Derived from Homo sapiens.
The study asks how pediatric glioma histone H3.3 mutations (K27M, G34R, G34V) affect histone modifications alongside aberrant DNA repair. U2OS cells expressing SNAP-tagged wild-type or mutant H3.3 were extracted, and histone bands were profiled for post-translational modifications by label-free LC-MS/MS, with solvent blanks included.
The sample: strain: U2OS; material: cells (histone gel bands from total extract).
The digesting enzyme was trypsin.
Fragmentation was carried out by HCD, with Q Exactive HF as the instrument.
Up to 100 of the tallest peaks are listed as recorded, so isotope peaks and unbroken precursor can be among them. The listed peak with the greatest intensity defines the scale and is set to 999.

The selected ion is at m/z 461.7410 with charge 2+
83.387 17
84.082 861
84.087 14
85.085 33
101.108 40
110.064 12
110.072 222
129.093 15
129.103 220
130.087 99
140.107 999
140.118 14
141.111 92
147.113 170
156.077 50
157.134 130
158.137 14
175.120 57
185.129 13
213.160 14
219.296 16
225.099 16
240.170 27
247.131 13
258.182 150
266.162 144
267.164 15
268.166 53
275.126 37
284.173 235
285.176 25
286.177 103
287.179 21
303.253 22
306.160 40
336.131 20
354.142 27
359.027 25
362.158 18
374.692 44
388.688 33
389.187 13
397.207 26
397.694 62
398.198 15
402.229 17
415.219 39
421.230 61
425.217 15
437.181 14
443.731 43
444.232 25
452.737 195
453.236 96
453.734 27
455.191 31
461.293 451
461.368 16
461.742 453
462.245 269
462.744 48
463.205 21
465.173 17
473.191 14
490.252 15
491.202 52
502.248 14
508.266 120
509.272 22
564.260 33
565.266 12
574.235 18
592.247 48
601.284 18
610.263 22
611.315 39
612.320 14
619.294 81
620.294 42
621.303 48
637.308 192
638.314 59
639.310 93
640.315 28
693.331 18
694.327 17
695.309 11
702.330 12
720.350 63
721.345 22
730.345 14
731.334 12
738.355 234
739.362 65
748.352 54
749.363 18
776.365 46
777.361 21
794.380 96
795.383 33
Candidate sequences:
  K[Propionyl]TESHHK	0.75
  [Propionyl]-KTESHHK	0.15
Positional isomers that this scan does not fully resolve.
Observed mass: 921.467 Da
Peak labels for the first candidate: imm K-NH3 = 84.082, precursor++ = 461.742, precursor++ M+1 = 462.245, y2 = 284.173, y6 = 738.355, imm H = 110.072, y1-H2O = 129.103, precursor-H2O++ = 452.737, y5 = 637.308, y1 = 147.113, a2 = 258.182, y2-H2O = 266.162, a1 = 157.134, y4 = 508.266, b2 = 286.177, y1-NH3 = 130.087, precursor-H2O++ M+1 = 453.236, b5 = 639.310, y5-H2O = 619.294, y6 M+1 = 739.362, y6-H2O = 720.350, y3 = 421.230, y5 M+1 = 638.314, b2-H2O = 268.166, int ESHH = 491.202, b5-H2O = 621.303, precursor++ M+2 = 462.744, b6 = 776.365, y5-H2O M+1 = 620.294, imm K = 101.108, a5 = 611.315, b3 = 415.219, int HH = 275.126, imm K-NH3 M+1 = 85.085, b6++ = 388.688, int TESH = 455.191, b5 M+1 = 640.315, int ESH = 354.142, precursor-H2O++ M+2 = 453.734, b3-H2O = 397.207, y2 M+1 = 285.176, y4 M+1 = 509.272, b2 M+1 = 287.179, int ESH-H2O = 336.131, int SHH = 362.158, int SH = 225.099, y2-H2O M+1 = 267.164, y4-H2O = 490.252, a5 M+1 = 612.320, b4 = 502.248, a1 M+1 = 158.137, b6++ M+1 = 389.187, int HH-CO = 247.131